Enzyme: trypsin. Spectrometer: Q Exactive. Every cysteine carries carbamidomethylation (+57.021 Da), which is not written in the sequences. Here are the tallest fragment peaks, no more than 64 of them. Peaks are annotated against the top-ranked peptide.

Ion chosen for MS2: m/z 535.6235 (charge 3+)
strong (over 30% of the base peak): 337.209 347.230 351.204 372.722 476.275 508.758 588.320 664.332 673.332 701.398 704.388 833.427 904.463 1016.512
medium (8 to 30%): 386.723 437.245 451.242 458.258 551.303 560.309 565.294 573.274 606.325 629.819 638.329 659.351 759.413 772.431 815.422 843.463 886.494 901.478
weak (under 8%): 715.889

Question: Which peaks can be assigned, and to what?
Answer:
347.230  y3
351.204  b6(2+)
386.723  b7(2+)
451.242  b8(2+)
458.258  y4-H2O
476.275  y4
508.758  b9(2+)
565.294  b10(2+)
588.320  b5
629.819  b11(2+)
664.332  b12-H2O(2+)
673.332  b12(2+)
701.398  b6
704.388  y6
715.889  y12(2+)
759.413  y13(2+)
772.431  b7
815.422  y7-H2O
833.427  y7
901.478  b8
904.463  y8
1016.512  b9

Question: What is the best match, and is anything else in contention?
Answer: SSRKELAEDIESLK [0.99]

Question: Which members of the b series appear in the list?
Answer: b5, b6, b7, b8, b9, b10, b11 and b12.

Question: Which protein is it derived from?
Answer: Protein CURVATURE THYLAKOID 1A, chloroplastic (CURT1A, O04616), residues 144 to 157; it is shared, with other genes numbering 1.

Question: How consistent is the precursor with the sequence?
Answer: Calculation gives m/z 535.6212, hence an error of +4.3 ppm.

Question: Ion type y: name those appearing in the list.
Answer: y3, y4, y6, y7, y8, y12 and y13.